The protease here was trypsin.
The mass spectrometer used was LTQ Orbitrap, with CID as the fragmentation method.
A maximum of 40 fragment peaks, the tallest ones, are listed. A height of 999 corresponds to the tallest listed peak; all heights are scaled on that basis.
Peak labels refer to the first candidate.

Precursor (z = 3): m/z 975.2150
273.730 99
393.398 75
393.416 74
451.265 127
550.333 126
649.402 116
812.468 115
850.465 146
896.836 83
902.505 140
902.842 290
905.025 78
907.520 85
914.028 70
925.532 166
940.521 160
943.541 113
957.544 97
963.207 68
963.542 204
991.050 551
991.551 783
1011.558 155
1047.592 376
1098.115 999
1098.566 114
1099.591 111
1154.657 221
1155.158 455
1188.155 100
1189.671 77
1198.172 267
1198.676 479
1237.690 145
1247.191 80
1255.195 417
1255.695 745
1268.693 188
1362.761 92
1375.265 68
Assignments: 451.265 = y3; 550.333 = y4; 649.402 = y5; 812.468 = y6; 940.521 = y7; 1011.558 = y8; 1268.693 = y11; 850.465 = y14²⁺; 991.050 = y17²⁺; 1047.592 = y18²⁺; 1098.115 = y19²⁺; 1154.657 = y20²⁺; 1198.172 = y21²⁺; 1255.195 = y22²⁺; 943.541 = b9; 1375.265 = b25²⁺; 1189.671 = y21-NH3²⁺; 925.532 = b9-H2O; 991.551 = y17²⁺ 13C; 1155.158 = y20²⁺ 13C; 1198.676 = y21²⁺ 13C; 1255.695 = y22²⁺ 13C
ID: ISTLNSLTLPALRQFGLSAQYVVLYR
Estimated probability: 99%
Modified residues: none; Chemical formula: C135H219N35O37; Theoretical neutral mass: 2922.6331 Da; Cleavages seen: 15 of 25; Measured neutral mass: 2922.623 Da